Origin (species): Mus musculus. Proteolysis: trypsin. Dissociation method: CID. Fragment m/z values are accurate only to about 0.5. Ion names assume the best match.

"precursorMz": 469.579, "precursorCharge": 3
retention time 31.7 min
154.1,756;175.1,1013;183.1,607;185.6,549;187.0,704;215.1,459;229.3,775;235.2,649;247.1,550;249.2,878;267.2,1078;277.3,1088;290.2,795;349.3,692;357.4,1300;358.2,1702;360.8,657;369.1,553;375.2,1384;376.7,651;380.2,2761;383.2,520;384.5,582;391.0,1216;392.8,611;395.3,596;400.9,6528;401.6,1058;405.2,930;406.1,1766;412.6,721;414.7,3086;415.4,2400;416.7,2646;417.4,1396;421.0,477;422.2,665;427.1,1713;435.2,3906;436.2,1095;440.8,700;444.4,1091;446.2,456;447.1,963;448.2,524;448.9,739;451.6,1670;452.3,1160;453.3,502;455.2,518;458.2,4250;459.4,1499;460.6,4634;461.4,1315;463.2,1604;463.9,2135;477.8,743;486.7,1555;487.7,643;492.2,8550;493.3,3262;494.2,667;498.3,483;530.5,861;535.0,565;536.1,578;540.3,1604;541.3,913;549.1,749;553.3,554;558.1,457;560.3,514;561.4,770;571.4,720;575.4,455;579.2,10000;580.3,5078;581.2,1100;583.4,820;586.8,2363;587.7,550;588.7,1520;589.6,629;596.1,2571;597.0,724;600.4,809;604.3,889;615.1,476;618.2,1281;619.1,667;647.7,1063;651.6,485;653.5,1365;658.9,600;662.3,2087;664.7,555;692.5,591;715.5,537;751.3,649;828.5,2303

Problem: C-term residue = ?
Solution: Arginine, written R.

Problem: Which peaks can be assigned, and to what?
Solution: 175.1 = y1 +R, 435.2 = y3 +PY, 492.2 = y4 +G, 579.2 = y5 +S, 692.5 = y6 +L, 452.3 = y9 2+ +GGP, 530.5 = y10 2+ +R, 586.8 = y11 2+ +L, 235.2 = b2 +SM(+15.99), 618.2 = b6, 358.2 = b7 2+ +P, 828.5 = b8 +L, 414.7 = b8 2+, 458.2 = b9 2+ +S, 486.7 = b10 2+ +G, 463.9 = precursor-H2O 3+, 436.2 = y3 M+1, 493.3 = y4 M+1, 580.3 = y5 M+1, 619.1 = b6 M+1

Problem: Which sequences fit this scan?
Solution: SM(+15.99)LRGGPLSGPYR
Match confidence: 99%

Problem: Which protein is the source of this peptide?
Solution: Carbonic anhydrase 3 (Ca3, P16015), residues 77 to 89.